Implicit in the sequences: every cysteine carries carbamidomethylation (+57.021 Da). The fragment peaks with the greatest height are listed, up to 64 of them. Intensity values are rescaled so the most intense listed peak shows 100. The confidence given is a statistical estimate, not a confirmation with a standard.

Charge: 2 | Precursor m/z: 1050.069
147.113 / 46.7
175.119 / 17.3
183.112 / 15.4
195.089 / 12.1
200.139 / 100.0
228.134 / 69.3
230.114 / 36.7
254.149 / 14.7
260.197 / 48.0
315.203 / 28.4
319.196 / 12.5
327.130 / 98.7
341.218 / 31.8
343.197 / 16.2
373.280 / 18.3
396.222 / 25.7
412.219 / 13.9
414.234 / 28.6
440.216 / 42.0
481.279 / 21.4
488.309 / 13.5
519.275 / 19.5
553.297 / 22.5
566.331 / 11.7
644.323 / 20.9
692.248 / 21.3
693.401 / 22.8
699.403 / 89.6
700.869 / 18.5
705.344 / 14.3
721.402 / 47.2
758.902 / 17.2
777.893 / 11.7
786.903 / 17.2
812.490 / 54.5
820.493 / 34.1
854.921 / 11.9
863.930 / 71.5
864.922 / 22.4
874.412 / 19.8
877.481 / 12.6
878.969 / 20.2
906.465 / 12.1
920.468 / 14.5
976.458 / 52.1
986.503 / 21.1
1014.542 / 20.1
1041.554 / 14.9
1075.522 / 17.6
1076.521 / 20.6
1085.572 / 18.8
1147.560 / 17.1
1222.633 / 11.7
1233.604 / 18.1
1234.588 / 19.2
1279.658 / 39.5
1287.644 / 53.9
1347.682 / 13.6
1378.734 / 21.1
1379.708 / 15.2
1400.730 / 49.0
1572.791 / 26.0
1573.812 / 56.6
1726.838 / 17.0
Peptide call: TAGIALGHVGHSADLPNDILK, 0.99
Modifications: none | Calculated mass: 2098.1171 Da | Intensity explained: 62% | Bonds covered: 14 of 20 | Stretches of unproven order: T1-G3, G7-H8, S12-D14, P16-N17
Fragment annotation: y1 (147.113); int(GH) (195.089); b3 (230.114); y2 (260.197); a4 (315.203); int(PND) (327.130); b4 (343.197); y3 (373.280); b5-H2O (396.222); b5 (414.234); int(DLPN) (440.216); y4 (488.309); int(PNDIL) (553.297); b7-H2O (566.331); b14²⁺ (644.323); a8 (693.401); y6 (699.403); b15²⁺ (700.869); b8 (721.402); y15-H2O²⁺ (777.893); y15²⁺ (786.903); y7 (812.490); b18-H2O²⁺ (854.921); b18²⁺ (863.930); b10 (877.481); y17²⁺ (878.969); b19²⁺ (920.468); b11 (1014.542); precursor-NH3²⁺ (1041.554); y10 (1085.572); y11 (1222.633); y12 (1279.658); b14 (1287.644); y13 (1378.734); b15 (1400.730); y15 (1572.791); b18 (1726.838)

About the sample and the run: Species listed for the study: Caenorhabditis elegans and Homo sapiens. enzyme=trypsin. Peptides were fragmented with HCD and the spectra were recorded on Q Exactive HF.